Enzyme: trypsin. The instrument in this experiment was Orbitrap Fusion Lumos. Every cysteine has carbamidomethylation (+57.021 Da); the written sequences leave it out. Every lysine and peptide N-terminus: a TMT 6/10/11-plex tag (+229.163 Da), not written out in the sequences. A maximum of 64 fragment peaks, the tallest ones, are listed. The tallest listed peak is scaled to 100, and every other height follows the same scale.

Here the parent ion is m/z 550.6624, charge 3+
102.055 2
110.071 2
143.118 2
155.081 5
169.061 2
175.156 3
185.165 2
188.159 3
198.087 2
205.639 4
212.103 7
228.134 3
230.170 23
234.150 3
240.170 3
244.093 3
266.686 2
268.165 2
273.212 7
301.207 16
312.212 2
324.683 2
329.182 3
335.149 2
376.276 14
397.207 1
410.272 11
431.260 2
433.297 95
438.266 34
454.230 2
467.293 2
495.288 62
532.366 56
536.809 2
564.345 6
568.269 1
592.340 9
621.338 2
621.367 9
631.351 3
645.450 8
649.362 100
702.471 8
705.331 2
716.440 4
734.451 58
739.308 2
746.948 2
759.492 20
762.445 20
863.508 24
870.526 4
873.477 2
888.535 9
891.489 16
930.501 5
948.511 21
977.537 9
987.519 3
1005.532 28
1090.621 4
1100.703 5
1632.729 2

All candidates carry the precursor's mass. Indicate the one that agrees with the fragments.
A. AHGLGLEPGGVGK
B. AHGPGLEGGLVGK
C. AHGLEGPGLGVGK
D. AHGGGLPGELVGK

AHGPGLEGGLVGK (B). Matches among the b and y ions: 7 for A, 17 for B, 11 for C and 9 for D.

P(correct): 99%
Annotated peaks: y1 (376.276); y2 (433.297); y3 (532.366); y3²⁺ (266.686); y4 (645.450); y5 (702.471); y6 (759.492); y7 (888.535); b1 (301.207); b2 (438.266); b3 (495.288); b4 (592.340); b5 (649.362); b6 (762.445); b7 (891.489); b8 (948.511); b9 (1005.532); y7-H2O (870.526); b5-H2O (631.351); b7-H2O (873.477); b8-H2O (930.501); b9-H2O (987.519); a1 (273.212); a2 (410.272); a3 (467.293); a4 (564.345); a5 (621.367); a6 (734.451); a9 (977.537); internal GP (155.081); internal GPG (212.103); internal GGL (228.134); internal EGG (244.093); internal PGL (268.165); internal PGLE (397.207); internal PGLEG (454.230); immonium E (102.055); immonium H (110.071); whole tag (230.170)